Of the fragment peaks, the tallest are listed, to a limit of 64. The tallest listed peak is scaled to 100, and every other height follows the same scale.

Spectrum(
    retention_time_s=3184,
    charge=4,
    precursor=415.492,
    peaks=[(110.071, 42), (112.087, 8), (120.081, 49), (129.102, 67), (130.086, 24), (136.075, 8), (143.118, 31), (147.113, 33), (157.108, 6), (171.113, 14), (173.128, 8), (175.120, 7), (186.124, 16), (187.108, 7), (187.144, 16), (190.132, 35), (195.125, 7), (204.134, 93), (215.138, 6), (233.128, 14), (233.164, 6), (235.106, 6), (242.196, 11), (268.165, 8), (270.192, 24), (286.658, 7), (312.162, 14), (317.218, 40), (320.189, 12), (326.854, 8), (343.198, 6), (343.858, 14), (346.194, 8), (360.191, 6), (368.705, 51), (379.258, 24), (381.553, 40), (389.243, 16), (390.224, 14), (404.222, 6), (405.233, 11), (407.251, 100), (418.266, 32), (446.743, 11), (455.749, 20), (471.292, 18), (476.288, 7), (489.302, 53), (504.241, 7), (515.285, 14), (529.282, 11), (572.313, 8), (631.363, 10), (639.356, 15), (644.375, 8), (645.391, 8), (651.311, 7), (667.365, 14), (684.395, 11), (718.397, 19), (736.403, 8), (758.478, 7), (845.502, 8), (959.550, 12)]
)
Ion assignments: y1 at 147.113, y2 at 204.134, y3 at 317.218, y4 at 418.266, y5 at 489.302, b2 at 270.192, b3 at 407.251, b5 at 667.365, b7 2+ at 455.749, b8 2+ at 529.282, y1-H2O at 129.102, y1-NH3 at 130.086, y2-H2O at 186.124, y2-NH3 at 187.108, y5-H2O at 471.292, b3-H2O at 389.243, b3-NH3 at 390.224, b3-H2O 2+ at 195.125, b7-H2O 2+ at 446.743, a2 at 242.196, a3 at 379.258, int. LG-CO at 143.118, int. LG at 171.113, int. TL-CO at 187.144, int. TL at 215.138, int. ATLG at 343.198, int. PYKD at 504.241, int. PYKDF at 651.311, imm H at 110.071, imm R-NH3 at 112.087, imm F at 120.081, imm Y at 136.075
Top candidate: RLHPYKDFIATLGK
Certainty: firm, 99%
Theoretical neutral mass: 1657.9304 Da
Backbone bonds with an ion: 10 of 13
Protein match: Prostatic acid phosphatase (ACP3, P15309)
Location: 180-193
Precursor neutral mass: 1657.939 Da
Order taken from the database: R1-L2, P4-Y5, K6-D7

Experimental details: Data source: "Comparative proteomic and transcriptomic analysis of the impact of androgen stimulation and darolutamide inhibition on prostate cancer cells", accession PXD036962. Taxon: Homo sapiens. Sample details: strain: VCaP; material: prostate cancer cell line. Cleavage enzyme: trypsin. Measured on Q Exactive Plus (HCD).